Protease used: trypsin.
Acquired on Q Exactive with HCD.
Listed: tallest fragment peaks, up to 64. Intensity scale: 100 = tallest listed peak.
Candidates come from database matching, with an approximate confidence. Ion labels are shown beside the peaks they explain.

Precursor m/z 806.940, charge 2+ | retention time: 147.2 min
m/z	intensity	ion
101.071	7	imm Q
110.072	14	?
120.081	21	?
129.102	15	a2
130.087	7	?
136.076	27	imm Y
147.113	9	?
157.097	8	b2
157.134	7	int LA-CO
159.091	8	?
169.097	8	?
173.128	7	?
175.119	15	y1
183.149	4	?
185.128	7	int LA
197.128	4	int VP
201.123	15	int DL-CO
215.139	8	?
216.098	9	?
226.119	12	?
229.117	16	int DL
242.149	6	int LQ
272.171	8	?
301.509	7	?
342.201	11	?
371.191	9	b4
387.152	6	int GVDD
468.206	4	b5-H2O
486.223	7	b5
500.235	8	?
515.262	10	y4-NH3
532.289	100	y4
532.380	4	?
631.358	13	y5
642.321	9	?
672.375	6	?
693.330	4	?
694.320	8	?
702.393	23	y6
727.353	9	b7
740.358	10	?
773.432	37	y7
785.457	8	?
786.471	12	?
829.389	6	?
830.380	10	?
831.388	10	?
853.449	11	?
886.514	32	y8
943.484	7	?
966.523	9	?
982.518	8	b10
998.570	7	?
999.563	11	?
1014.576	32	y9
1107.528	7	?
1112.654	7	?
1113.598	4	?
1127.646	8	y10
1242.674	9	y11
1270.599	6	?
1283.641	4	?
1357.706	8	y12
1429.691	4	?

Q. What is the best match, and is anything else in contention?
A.
1. VGVDDLQLAAVPPYR | very strong, 99%